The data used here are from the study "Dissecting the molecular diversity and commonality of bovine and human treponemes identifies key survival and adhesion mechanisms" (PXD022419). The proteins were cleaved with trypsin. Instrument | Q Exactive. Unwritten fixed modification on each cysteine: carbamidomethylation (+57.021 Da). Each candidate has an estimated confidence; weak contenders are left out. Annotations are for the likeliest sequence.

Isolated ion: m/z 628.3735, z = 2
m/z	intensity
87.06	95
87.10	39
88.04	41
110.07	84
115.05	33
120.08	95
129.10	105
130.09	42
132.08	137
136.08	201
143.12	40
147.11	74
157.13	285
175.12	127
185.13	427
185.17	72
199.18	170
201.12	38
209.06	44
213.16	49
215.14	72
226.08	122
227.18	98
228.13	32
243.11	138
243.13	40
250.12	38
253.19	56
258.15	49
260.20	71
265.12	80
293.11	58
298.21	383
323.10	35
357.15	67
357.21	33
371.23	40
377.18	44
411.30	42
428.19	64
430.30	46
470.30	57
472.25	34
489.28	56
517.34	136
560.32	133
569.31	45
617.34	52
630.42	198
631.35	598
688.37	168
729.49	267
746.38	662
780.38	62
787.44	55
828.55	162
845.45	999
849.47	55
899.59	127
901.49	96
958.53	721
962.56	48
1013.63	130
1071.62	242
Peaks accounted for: y1 +K (147.11), y2 +I (260.20), y4 +GL (430.30), y5 +S (517.34), y6 +I (630.42), y7 +V (729.49), y8 +V (828.55), y9 +A (899.59), y10 +N (1013.63), b2 +NQ (243.11), b3 +N (357.15), b4 +A (428.19), y1-H2O (129.10), y1-NH3 (130.09), b2-NH3 (226.08), a1 (87.06)
Best match: NQNAVVISGLIK
ID confidence: high
Mods: none | Elemental formula: C55H98N16O17 | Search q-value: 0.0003 | From protein: Permease, YjgP/YjgQ family (FUT82_02965, A0A0B7GYY7) | Residues the ladder does not order: N1-Q2, G9-L10
Apparently also in the isolation window: AIIIVDAANTVR [z=2] - y1 (175.12), b2 (185.13), b3 (298.21), b4 (411.30), y4 (489.28), y5 (560.32), y6 (631.35), y7 (746.38), y8 (845.45), y9 (958.53), y10 (1071.62)